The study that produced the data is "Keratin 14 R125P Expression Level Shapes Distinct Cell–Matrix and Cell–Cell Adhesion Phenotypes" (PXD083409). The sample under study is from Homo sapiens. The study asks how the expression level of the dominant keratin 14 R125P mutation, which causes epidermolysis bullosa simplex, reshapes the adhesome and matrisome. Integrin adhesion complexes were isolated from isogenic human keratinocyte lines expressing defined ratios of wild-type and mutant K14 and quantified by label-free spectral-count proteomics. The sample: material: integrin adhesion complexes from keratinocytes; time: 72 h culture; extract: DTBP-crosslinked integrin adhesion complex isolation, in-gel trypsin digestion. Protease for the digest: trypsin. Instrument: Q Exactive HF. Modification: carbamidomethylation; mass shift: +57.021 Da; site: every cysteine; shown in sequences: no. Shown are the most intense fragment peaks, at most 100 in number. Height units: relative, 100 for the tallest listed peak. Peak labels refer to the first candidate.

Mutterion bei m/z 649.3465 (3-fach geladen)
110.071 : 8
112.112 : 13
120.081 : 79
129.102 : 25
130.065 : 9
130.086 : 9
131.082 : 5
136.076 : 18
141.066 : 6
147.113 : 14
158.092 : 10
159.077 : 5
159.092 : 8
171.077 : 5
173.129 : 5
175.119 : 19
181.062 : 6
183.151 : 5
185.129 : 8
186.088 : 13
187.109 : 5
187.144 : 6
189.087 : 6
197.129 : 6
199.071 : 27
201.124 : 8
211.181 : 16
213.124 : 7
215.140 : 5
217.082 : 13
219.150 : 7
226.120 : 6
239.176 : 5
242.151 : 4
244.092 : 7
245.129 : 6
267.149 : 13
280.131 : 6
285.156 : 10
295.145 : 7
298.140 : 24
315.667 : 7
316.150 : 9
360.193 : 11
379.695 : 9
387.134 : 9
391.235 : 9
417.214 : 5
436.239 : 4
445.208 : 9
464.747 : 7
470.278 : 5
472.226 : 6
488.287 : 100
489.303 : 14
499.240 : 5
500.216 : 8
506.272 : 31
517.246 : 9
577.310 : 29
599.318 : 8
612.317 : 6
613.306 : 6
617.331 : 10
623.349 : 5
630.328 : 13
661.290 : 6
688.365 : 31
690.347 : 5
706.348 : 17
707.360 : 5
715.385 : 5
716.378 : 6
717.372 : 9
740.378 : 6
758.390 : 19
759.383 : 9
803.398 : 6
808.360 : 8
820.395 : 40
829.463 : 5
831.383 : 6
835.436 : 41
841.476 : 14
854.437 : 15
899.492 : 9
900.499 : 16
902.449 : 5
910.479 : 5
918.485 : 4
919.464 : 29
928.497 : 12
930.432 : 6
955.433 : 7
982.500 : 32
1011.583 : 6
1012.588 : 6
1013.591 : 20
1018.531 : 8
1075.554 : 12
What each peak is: y1 +R 175.119; y4 +PFS 506.272; y5 +A 577.310; y6 +E 706.348; y7 +N 820.395; y8 +V 919.464; y9 +V 1018.531; y10 +G 1075.554; b4 517.246; b5 +L 630.328; b6 +Q 758.390; b8 +IG 928.497; y1-NH3 158.092; b3-NH3 387.134; b4-NH3 500.216; b5-H2O 612.317; b5-NH3 613.306; b6-H2O 740.378; b7-NH3 854.437; b8-H2O 910.479; a8 900.499; int. EAP-H2O 280.131; int. EAP 298.140; int. EAPF 445.208; imm. F 120.081
Suggested sequence: QQM(ox)ILQIGVVNEAPFSR
Certainty: 0.99
Lower-ranked matches: none
Modifications: oxidation on M3
Formula: C85H140N24O26S
Theoretical neutral mass: 1945.0091 Da
Explained intensity: 36%
Cleavages seen: 11 of 16
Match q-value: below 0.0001
Organism: Homo sapiens
Neutral mass: 1945.018 Da